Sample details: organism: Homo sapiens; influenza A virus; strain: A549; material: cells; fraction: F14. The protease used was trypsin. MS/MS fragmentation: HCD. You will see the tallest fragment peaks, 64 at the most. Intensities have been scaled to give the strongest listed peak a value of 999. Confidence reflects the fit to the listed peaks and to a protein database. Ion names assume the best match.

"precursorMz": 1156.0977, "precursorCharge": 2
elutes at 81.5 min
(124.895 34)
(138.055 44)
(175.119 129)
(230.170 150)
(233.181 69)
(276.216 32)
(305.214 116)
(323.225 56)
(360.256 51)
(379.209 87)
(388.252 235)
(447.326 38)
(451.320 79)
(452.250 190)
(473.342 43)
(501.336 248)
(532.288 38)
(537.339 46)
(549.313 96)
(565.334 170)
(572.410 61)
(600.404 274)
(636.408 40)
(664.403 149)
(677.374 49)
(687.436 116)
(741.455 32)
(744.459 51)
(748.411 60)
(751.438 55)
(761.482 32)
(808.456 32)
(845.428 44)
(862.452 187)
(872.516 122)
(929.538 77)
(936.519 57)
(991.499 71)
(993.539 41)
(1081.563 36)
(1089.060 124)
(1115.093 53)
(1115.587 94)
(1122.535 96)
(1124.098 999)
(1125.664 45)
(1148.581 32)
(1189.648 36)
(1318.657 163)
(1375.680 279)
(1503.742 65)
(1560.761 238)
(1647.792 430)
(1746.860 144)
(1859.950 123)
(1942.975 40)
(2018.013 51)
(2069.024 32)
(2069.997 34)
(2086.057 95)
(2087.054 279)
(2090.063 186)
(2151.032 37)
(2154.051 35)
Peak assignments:
  175.119 y1
  379.209 y3
  549.313 y5
  677.374 y6
  748.411 y7
  862.452 y8
  991.499 y9
  1122.535 y10
  1318.657 y12
  1375.680 y13
  1503.742 y14
  1560.761 y15
  1647.792 y16
  1746.860 y17
  1859.950 y18
  452.250 b1
  565.334 b2
  664.403 b3
  751.438 b4
  808.456 b5
  936.519 b6
  993.539 b7
  1189.648 b9
  532.288 y5-17
  845.428 y8-17
  501.336 b2-64
  600.404 b3-64
  687.436 b4-64
  744.459 b5-64
  872.516 b6-64
  929.538 b7-64
  1125.664 b9-64
  537.339 a2
  636.408 a3
  1124.098 prec-64^2+
  305.214 intact tag
Candidates, best first:
#1 (tmtpro)-M(ox)LVSGQGPVMENAQGLGFR - 0.99
Calculated monoisotopic mass: 2310.1785 Da | Error: +1.0 ppm | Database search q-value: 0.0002 | Neutral mass: 2310.181 Da | Residues whose order the peaks leave open: P8-V9, G15-L16, G17-F18